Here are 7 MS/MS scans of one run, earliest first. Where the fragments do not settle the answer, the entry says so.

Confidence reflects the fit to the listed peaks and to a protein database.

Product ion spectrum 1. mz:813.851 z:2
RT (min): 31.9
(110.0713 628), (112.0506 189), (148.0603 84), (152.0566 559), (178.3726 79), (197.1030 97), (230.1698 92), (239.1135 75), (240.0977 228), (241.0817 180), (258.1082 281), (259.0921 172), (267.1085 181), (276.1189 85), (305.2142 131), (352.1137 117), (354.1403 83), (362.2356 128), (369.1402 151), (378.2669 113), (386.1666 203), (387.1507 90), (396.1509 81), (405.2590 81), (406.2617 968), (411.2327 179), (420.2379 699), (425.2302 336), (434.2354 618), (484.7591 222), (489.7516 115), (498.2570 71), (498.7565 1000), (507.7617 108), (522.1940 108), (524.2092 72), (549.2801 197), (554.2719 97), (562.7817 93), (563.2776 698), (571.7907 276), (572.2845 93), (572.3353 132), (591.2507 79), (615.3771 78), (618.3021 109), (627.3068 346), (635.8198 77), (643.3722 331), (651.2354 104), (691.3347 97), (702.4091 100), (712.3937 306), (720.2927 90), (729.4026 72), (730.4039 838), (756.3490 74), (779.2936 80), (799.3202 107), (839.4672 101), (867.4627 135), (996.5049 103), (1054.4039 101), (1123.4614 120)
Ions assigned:
m/z 148.0603: y1
m/z 276.1189: y2
m/z 799.3202: y6
m/z 406.2617: b1
m/z 258.1082: y2-18
m/z 259.0921: y2-17
m/z 386.1666: y3-18
m/z 387.1507: y3-17
m/z 1123.4614: y10-98
m/z 572.3353: b3-98
m/z 643.3722: b4-98
m/z 730.4039: b5-98
m/z 867.4627: b6-98
m/z 434.2354: b6-98(2+)
m/z 996.5049: b7-98
m/z 498.7565: b7-98(2+)
m/z 563.2776: b8-98(2+)
m/z 627.3068: b9-98(2+)
m/z 691.3347: b10-98(2+)
m/z 378.2669: a1
m/z 239.1135: int HE-28
m/z 267.1085: int HE
m/z 354.1403: int SHE
m/z 396.1509: int HEE
m/z 524.2092: int HEEQ
m/z 110.0713: imm. H
m/z 305.2142: tag ion
Peptide: (+304.21)-TPS(+79.97)ASHEEQQE
Confidence: highly likely, 85%
Other contenders: (+304.21)-TPSAS(+79.97)HEEQQE - less likely, 15%
Positional isomers that this scan does not fully resolve.
Elemental formula: C57[13C]7H101N16[15N]2O29P | Theoretical neutral mass: 1625.6895 Da | Bond coverage: 4 of 10 | Protein match: Small glutamine-rich tetratricopeptide repeat-containing protein alpha (Sgta, Q8BJU0) | Order not shown by the fragments: P2-S5, H6-Q9

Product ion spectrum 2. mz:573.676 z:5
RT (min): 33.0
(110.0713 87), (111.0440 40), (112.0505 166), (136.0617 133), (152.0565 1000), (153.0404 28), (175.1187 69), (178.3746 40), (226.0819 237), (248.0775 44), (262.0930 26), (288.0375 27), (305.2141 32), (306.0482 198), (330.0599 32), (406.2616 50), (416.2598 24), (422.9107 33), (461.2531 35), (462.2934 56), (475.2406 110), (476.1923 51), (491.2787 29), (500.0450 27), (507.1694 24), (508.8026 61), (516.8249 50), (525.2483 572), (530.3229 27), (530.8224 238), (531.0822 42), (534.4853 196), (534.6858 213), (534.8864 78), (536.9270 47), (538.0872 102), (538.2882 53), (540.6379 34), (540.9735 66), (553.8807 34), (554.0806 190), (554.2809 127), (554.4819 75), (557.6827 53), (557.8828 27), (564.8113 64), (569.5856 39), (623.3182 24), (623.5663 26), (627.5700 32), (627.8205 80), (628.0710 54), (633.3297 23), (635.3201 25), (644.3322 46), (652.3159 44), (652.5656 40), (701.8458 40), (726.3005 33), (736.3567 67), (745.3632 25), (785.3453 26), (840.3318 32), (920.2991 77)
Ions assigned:
m/z 175.1187: y1
m/z 416.2598: y4(2+)
m/z 491.2787: b2
m/z 462.2934: b3(2+)
m/z 530.8224: b4(2+)
m/z 644.3322: y8-98(2+)
m/z 701.8458: y9-98(2+)
m/z 785.3453: y10-98(2+)
m/z 554.0806: prec-98(5+)
m/z 110.0713: imm. H
m/z 305.2141: tag ion
m/z 554.2809: prec-98(5+)+i
m/z 554.4819: prec-98(5+)+2i
Peptide: (+304.21)-GEK(+304.21)HHS(+79.97)DS(+79.97)EEEK(+304.21)SHR
Confidence: more likely than not, 80%
Other contenders: (+304.21)-GEK(+304.21)HHS(+79.97)DSEEEK(+304.21)S(+79.97)HR - less likely, 10%
Positional isomers that this scan does not fully resolve.
Protein match: Zinc finger CCCH domain-containing protein 4 (Zc3h4, Q6ZPZ3)

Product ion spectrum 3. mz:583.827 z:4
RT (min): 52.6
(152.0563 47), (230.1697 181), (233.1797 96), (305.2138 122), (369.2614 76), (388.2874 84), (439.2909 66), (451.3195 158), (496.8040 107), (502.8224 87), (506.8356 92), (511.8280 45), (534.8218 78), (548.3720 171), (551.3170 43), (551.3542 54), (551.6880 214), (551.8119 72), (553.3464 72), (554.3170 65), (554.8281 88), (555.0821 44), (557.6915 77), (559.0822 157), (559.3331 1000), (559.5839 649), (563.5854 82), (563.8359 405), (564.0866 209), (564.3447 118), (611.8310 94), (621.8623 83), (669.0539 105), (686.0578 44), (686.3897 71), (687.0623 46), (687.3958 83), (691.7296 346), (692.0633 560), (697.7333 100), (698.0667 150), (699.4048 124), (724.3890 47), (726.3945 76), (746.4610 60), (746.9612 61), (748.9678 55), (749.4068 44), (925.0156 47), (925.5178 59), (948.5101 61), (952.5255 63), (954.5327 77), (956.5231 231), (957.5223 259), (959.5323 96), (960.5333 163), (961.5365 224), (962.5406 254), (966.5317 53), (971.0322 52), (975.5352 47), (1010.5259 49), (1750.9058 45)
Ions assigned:
m/z 451.3195: y1
m/z 506.8356: y3(2+)
m/z 564.3447: y4(2+)
m/z 621.8623: y5(2+)
m/z 369.2614: b1(2+)
m/z 749.4068: y8-98(2+)
m/z 439.2909: b3-98(2+)
m/z 496.8040: b4-98(2+)
m/z 554.3170: b5-98(2+)
m/z 611.8310: b6-98(2+)
m/z 559.3331: prec-98(4+)
m/z 305.2138: tag ion
m/z 559.5839: prec-98(4+)+i
Peptide: (+304.21)-K(+304.21)AS(+79.97)DDDEK(+304.21)K(+304.21)
Confidence: almost certain, 99%
Elemental formula: C73[13C]28H171N16[15N]8O34P | Theoretical neutral mass: 2331.2829 Da | Bond coverage: 5 of 8 | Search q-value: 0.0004 | Order not shown by the fragments: A2-D4, E7-K8

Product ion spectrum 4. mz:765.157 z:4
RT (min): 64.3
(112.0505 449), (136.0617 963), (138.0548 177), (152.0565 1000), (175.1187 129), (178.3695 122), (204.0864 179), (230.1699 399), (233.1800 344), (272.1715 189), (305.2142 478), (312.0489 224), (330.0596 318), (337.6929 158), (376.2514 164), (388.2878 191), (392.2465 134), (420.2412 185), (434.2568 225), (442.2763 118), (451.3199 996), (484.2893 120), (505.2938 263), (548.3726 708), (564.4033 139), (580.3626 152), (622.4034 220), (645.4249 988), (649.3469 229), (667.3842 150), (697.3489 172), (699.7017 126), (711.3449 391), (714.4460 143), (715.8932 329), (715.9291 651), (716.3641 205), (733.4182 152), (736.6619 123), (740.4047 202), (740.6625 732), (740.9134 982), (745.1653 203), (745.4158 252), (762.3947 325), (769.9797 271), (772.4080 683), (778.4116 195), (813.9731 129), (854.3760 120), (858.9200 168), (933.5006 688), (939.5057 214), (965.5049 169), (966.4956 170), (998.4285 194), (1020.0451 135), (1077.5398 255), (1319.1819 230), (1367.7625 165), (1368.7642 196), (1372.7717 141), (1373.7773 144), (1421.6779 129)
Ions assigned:
m/z 451.3199: y1
m/z 548.3726: y2
m/z 645.4249: y3
m/z 434.2568: b1
m/z 505.2938: b2
m/z 762.3947: b5
m/z 1421.6779: b11
m/z 711.3449: b11(2+)
m/z 858.9200: b14(2+)
m/z 714.4460: y4-98
m/z 622.4034: y6-98(2+)
m/z 769.9797: y9-98(2+)
m/z 939.5057: y11-17(2+)
m/z 740.6625: prec-98(4+)
m/z 305.2142: tag ion
m/z 740.9134: prec-98(4+)+i
Peptide: (+304.21)-EAAADTSGREEPPTPK(+304.21)S(+79.97)PPK(+304.21)
Confidence: highly likely, 90%
Elemental formula: C111[13C]21H217N28[15N]6O45P | Theoretical neutral mass: 3056.6001 Da | Bond coverage: 8 of 19 | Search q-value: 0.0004 | Protein match: Formin-like protein 1 (Fmnl1, Q9JL26) | Order not shown by the fragments: A3-D5, T6-E11, P12-T14, P15-S17

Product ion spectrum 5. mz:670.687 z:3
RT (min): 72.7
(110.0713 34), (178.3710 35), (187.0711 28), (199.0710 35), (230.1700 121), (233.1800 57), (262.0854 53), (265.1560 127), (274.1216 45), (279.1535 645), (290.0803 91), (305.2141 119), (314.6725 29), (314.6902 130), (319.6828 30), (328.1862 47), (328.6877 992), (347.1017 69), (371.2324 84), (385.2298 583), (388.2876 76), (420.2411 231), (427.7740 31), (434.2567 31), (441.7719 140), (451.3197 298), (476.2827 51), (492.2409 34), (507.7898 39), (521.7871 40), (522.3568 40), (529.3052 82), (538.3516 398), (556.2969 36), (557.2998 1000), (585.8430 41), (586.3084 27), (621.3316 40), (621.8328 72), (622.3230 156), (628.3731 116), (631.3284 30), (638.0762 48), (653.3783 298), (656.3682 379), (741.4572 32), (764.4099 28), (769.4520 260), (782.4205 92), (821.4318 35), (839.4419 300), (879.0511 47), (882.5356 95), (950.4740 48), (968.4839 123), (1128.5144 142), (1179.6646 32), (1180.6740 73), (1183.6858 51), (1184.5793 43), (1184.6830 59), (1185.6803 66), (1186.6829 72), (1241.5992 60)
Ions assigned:
m/z 451.3197: y1
m/z 538.3516: y2
m/z 653.3783: y3
m/z 782.4205: y4
m/z 839.4419: y5
m/z 968.4839: y6
m/z 1128.5144: y7
m/z 1241.5992: y8
m/z 420.2411: b1
m/z 557.2998: b2
m/z 279.1535: b2(2+)
m/z 656.3682: b3
m/z 328.6877: b3(2+)
m/z 769.4520: b4
m/z 385.2298: b4(2+)
m/z 882.5356: b5
m/z 441.7719: b5(2+)
m/z 521.7871: b6(2+)
m/z 586.3084: b7(2+)
m/z 764.4099: y4-18
m/z 821.4318: y5-18
m/z 950.4740: y6-18
m/z 319.6828: b3-18(2+)
m/z 529.3052: a2
m/z 628.3731: a3
m/z 741.4572: a4
m/z 187.0711: int EG
m/z 262.0854: int C(+57.02)E-28
m/z 274.1216: int LC(+57.02)
m/z 290.0803: int C(+57.02)E
m/z 347.1017: int C(+57.02)EG
m/z 110.0713: imm. H
m/z 305.2141: tag ion
Peptide: (+304.21)-DHVLLC(+57.02)EGEDSK(+304.21)
Confidence: almost certain, 99%
Elemental formula: C73[13C]14H142N18[15N]4O29S | Theoretical neutral mass: 2009.0385 Da | Bond coverage: 11 of 11 | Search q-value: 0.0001 | Order not shown by the fragments: none

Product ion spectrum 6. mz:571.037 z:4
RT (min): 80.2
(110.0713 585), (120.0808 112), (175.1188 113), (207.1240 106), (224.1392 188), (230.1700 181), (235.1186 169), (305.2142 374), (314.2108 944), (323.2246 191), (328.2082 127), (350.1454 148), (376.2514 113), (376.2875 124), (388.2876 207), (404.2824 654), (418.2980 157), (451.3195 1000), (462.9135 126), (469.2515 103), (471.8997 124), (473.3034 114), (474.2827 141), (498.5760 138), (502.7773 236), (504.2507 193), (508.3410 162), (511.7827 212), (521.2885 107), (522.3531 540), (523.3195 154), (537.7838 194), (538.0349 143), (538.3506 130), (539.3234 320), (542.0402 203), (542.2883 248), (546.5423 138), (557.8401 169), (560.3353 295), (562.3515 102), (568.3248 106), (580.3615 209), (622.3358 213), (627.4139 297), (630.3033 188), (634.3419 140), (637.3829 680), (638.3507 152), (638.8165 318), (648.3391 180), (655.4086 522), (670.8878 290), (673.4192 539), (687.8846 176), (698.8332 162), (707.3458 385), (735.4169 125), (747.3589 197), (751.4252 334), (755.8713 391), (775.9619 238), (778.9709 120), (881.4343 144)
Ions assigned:
m/z 451.3195: y1
m/z 580.3615: y2
m/z 637.3829: y3
m/z 751.4252: y4
m/z 638.8165: y8(2+)
m/z 707.3458: y9(2+)
m/z 471.8997: y9(3+)
m/z 755.8713: y10(2+)
m/z 504.2507: y10(3+)
m/z 404.2824: b1
m/z 562.3515: y2-18
m/z 630.3033: y8-17(2+)
m/z 698.8332: y9-17(2+)
m/z 747.3589: y10-17(2+)
m/z 473.3034: b2-98
m/z 560.3353: b3-98
m/z 673.4192: b4-98
m/z 511.7827: b7-98(2+)
m/z 568.3248: b8-98(2+)
m/z 648.3391: b9-98(2+)
m/z 376.2875: a1
m/z 546.5423: prec-98(4+)
m/z 207.1240: int PH-28
m/z 235.1186: int PH
m/z 350.1454: int PHD
m/z 110.0713: imm. H
m/z 305.2142: tag ion
Peptide: (+304.21)-VS(+79.97)SIPHDLC(+57.02)HNGEK(+304.21)
Confidence: about even, 55%
Other contenders: (+304.21)-VSS(+79.97)IPHDLC(+57.02)HNGEK(+304.21) - about even, 40%
Positional isomers that this scan does not fully resolve.
Protein match: Stromal interaction molecule 2 (Stim2, P83093)

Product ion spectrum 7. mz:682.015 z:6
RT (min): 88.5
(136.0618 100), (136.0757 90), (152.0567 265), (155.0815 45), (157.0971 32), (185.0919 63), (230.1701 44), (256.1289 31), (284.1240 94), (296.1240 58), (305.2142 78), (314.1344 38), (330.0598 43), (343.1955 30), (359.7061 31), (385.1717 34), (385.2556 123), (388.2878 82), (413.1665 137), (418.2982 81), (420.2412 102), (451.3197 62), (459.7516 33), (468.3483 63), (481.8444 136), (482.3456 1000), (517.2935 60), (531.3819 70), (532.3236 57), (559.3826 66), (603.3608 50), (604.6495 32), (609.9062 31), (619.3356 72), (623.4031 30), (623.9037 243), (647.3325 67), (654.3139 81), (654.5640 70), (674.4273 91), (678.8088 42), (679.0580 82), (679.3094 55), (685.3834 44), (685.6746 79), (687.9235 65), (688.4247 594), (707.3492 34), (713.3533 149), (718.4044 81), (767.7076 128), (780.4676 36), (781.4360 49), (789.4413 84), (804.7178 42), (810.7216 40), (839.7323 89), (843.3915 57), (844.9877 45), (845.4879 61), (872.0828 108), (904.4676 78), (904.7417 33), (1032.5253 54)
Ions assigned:
m/z 781.4360: y4
m/z 459.7516: y5(2+)
m/z 647.3325: y11(3+)
m/z 685.6746: y12(3+)
m/z 904.7417: y17(3+)
m/z 418.2982: b1
m/z 531.3819: b2
m/z 482.3456: b3(2+)
m/z 559.3826: b5(2+)
m/z 623.9037: b6(2+)
m/z 688.4247: b7(2+)
m/z 780.4676: b9(2+)
m/z 844.9877: b10(2+)
m/z 155.0815: int PG
m/z 157.0971: int PS-28
m/z 185.0919: int PS
m/z 284.1240: int PGE
m/z 296.1240: int EPS-18
m/z 314.1344: int EPS
m/z 413.1665: int PGEE
m/z 136.0757: imm. Y
m/z 305.2142: tag ion
m/z 845.4879: b10(2+)+i
Peptide: (+304.21)-LLK(+304.21)PGEEPSEY(+79.97)TDEEDTK(+304.21)DHSK(+304.21)QD
Confidence: more likely than not, 80%
Other contenders: (+304.21)-LLK(+304.21)PGEEPSEYT(+79.97)DEEDTK(+304.21)DHSK(+304.21)QD - less likely, 5%; (+304.21)-LLK(+304.21)PGEEPSEYTDEEDT(+79.97)K(+304.21)DHSK(+304.21)QD - less likely, 5%
Positional isomers that this scan does not fully resolve.
Protein match: Membrane-associated progesterone receptor component 2 (Pgrmc2, Q80UU9)

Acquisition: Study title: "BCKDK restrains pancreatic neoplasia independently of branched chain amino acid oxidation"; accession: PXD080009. Sample species: Mus musculus. Sample details: material: pancreas tissue; extract: phosphopeptide enrichment (Fe-NTA). The proteins underwent trypsin digestion. The fragmentation method was HCD, and the measurements were made on Orbitrap Fusion Lumos.